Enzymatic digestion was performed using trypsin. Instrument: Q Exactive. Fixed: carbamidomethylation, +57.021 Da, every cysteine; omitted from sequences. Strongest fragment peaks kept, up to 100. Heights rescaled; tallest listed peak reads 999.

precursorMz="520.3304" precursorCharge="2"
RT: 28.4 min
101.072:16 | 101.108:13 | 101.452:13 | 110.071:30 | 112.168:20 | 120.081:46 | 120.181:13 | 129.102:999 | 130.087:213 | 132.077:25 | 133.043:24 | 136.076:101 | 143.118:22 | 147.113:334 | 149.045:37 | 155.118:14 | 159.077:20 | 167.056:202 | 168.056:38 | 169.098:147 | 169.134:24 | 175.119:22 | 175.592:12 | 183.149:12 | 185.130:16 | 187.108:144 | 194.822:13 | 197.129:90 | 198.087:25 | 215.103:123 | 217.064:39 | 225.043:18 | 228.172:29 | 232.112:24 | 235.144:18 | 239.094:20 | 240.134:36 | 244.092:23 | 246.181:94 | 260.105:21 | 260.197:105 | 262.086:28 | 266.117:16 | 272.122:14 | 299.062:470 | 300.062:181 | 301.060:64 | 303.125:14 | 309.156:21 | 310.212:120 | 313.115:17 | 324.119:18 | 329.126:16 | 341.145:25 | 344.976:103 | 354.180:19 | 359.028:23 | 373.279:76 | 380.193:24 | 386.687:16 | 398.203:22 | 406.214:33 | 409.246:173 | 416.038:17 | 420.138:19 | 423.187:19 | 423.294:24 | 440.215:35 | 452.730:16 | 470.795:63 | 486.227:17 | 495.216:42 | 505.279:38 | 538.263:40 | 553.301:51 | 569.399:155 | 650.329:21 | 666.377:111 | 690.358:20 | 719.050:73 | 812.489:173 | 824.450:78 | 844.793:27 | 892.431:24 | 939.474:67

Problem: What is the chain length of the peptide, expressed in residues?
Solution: Residues: 9.

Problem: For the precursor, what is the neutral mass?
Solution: 1038.646 Da, the result of (m/z minus 1.00728) times 2.

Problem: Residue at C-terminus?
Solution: Lysine, symbol K.

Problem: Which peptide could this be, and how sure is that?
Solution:
  VKNEPVILK - 98%

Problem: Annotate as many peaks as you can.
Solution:
* 101.11 = immonium K
* 129.10 = y1-H2O
* 130.09 = y1-NH3
* 147.11 = y1
* 228.17 = b2
* 260.20 = y2
* 373.28 = y3
* 470.80 = y8++
* 569.40 = y5
* 812.49 = y7

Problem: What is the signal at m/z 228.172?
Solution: That peak, m/z 228.172, is b2: the first 2 residues (VK), charge 1+.

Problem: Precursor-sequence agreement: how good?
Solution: Theoretical m/z = 520.3291, thus error = +2.4 ppm.